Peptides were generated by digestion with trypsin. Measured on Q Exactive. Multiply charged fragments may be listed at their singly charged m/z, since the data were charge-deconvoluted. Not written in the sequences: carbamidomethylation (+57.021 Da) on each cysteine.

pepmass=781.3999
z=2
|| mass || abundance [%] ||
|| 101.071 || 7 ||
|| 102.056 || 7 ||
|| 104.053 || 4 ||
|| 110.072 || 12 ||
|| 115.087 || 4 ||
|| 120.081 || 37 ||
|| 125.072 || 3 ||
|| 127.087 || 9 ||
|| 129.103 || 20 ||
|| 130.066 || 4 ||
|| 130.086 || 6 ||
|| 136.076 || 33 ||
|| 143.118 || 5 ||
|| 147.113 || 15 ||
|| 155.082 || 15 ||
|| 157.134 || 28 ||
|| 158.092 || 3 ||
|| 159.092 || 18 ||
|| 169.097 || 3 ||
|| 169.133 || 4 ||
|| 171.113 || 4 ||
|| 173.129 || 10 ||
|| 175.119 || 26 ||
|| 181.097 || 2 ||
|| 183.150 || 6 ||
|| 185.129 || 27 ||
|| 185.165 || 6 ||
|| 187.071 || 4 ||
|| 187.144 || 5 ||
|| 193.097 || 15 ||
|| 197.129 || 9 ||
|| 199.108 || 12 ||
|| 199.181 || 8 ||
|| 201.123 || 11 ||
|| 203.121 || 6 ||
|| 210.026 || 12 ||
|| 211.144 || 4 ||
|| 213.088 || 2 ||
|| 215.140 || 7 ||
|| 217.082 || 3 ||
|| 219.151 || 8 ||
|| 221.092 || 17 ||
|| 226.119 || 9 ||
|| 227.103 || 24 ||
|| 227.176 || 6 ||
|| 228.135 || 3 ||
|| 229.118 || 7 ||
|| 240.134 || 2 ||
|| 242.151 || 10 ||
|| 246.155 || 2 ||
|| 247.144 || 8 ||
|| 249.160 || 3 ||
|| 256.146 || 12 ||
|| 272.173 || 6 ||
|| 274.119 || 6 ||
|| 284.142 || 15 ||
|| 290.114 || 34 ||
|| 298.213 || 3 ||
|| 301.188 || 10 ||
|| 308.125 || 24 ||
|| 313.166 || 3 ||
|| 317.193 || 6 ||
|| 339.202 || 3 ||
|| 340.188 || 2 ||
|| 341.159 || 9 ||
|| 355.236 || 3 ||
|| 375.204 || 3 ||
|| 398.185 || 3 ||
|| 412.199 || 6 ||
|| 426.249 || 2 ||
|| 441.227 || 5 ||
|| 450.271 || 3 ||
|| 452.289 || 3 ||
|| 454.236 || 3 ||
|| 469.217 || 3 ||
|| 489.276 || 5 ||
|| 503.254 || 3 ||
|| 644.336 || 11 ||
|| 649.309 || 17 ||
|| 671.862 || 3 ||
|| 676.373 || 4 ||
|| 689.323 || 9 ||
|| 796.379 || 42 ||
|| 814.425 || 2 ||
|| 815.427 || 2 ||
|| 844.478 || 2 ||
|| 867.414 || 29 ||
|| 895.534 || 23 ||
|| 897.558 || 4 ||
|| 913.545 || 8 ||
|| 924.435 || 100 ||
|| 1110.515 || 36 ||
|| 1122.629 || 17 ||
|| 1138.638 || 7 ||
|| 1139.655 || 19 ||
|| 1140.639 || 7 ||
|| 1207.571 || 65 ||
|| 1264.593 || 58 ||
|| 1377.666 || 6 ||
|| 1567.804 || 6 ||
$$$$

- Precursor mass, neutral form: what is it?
  1560.785 Da, the result of (m/z minus 1.00728) times 2.

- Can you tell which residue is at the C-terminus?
  It is arginine (R).

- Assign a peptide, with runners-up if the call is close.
  ALLGPWGAFCTAAAR (99%)

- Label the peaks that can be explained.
  120.081 -> immonium F, 127.087 -> int GP-CO, 143.118 -> int LG-CO, 155.082 -> int GP, 157.134 -> a(2), 158.092 -> y(1)-NH3, 159.092 -> immonium W, 171.113 -> int LG, 175.119 -> y(1), 185.129 -> b(2), 199.181 -> int LL-CO, 227.176 -> int LL, 246.155 -> y(2), 256.146 -> int PW-CO, 284.142 -> int PW, 298.213 -> b(3), 317.193 -> y(3), 341.159 -> int GPW, 355.236 -> b(4), 398.185 -> int GPWG, 412.199 -> int PWGA, 452.289 -> b(5), 489.276 -> y(5), 649.309 -> y(6), 796.379 -> y(7), 867.414 -> y(8), 924.435 -> y(9), 1110.515 -> y(10), 1207.571 -> y(11), 1264.593 -> y(12), 1377.666 -> y(13)

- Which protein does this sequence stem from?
  Amino acid transporter 1, putative (Tb08.30P3.160, Q57V85), residues 129 to 143 (not unique: other genes encoding it, 1).